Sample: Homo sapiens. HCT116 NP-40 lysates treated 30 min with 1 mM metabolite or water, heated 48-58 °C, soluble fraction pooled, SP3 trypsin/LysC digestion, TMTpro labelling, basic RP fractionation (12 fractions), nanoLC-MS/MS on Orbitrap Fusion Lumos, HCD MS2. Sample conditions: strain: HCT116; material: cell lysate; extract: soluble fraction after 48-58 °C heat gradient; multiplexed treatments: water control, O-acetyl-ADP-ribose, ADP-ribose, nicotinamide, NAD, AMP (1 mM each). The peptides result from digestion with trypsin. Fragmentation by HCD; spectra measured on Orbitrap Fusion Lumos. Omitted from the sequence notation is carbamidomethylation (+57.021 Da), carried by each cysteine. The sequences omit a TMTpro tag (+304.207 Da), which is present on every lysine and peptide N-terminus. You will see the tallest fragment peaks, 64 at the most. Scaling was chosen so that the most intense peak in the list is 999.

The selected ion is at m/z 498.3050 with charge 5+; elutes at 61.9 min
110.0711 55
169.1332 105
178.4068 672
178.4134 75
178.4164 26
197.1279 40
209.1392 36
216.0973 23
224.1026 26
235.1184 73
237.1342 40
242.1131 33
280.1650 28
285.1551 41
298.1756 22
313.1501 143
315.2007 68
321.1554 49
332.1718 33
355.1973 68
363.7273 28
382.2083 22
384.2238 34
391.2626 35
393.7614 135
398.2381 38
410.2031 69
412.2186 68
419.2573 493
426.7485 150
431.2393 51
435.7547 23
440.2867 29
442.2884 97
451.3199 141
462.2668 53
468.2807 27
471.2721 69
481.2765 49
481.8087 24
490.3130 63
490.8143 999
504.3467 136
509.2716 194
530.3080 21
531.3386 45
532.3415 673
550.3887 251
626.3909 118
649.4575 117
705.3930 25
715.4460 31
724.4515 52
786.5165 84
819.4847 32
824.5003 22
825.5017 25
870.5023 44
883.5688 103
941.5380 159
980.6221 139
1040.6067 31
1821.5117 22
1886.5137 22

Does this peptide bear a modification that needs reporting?
None.

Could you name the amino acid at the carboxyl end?
That is lysine (K).

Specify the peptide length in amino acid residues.
Its length is 19 residues.

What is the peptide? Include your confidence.
NLPPSGAVPVTGIPPHVVK [99%]

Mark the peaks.
110.0711	Imm-H
169.1332	int(VP-CO)
197.1279	int(VP)
209.1392	int(HV-CO)
216.0973	int(SGA)
224.1026	int(PSG-H2O)
235.1184	int(PH)
237.1342	int(HV)
242.1131	int(PSG)
280.1650	int(PVT-H2O)
298.1756	int(PVT)
313.1501	int(PSGA)
332.1718	int(PPH)
355.1973	int(PVTG)
391.2626	a1
393.7614	y4 2+
410.2031	int(PPSGA)
412.2186	int(PSGAV)
419.2573	b1
431.2393	int(PPHV)
442.2884	y5 2+
451.3199	y1
468.2807	int(PVTGI)
490.8143	y6 2+
504.3467	a2
509.2716	int(PPSGAV)
530.3080	int(PPHVV)
532.3415	b2
550.3887	y2
626.3909	y9 2+
649.4575	y3
715.4460	y11-H2O 2+
724.4515	y11 2+
786.5165	y4
870.5023	b6
883.5688	y5
941.5380	b7
980.6221	y6
1040.6067	b8

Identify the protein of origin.
Ras GTPase-activating protein-binding protein 1 (G3BP1, Q13283), residues 258 to 276.